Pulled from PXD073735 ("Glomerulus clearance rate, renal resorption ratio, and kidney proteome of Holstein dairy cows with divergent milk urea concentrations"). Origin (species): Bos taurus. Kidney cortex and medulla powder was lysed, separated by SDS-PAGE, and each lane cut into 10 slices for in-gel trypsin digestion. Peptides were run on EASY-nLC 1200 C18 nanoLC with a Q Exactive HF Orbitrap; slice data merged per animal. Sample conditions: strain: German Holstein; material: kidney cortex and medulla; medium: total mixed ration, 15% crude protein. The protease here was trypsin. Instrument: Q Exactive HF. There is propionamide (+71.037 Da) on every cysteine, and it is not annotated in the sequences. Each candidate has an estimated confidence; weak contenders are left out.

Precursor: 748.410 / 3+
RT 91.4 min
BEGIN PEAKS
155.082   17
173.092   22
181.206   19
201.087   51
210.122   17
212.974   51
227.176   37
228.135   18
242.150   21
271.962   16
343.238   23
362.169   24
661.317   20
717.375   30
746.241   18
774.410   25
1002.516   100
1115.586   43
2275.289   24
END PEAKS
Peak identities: 717.38 y6, 1002.52 y9, 1115.59 y10, 201.09 b2, 661.32 b6, 774.41 b7, 173.09 a2, 227.18 int LL, 242.15 int LQ, 362.17 int VDF
Leading candidate: AEVDFVLLQLLGDLEQLEAK
Estimated probability: 90%
Not ruled out: none close
Chemical formula: C102H167N23O33
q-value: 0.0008
Precursor neutral mass: 2242.208 Da